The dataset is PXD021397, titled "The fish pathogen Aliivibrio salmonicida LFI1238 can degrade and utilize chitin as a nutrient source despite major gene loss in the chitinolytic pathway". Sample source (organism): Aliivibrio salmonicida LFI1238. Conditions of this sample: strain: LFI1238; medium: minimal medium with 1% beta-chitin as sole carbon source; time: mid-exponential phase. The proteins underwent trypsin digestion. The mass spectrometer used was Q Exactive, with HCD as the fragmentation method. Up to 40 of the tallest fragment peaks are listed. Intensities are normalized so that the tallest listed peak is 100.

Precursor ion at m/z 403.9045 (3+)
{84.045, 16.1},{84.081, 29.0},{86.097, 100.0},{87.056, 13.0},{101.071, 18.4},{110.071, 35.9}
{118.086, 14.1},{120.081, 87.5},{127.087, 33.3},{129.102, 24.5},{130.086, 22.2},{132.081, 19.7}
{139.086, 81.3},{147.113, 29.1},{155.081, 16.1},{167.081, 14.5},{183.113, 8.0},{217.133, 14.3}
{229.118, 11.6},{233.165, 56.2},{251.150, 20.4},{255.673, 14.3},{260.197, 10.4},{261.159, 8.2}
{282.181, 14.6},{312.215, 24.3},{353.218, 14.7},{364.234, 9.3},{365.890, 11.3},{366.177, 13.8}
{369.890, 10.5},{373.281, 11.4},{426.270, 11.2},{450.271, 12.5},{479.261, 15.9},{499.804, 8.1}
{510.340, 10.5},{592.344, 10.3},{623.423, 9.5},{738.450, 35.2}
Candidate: [Carbamidomethyl]-GPFIDLHLLK
Chance of being right: 0.70
Other contenders: something else, 0.30
Ions assigned:
84.081	imm K-NH3
86.097	imm L/I
87.056	a1
110.071	imm H
120.081	imm F
129.102	y1-H2O
130.086	y1-NH3
147.113	y1
229.118	int(ID)
233.165	int(FI-CO)
251.150	int(LH)
255.673	y4²⁺
260.197	y2
261.159	int(FI)
312.215	y5²⁺
364.234	int(LHL)
365.890	y9³⁺
366.177	int(DLH)
373.281	y3
426.270	y7²⁺
479.261	int(IDLH)
499.804	y8²⁺
510.340	y4
623.423	y5
738.450	y6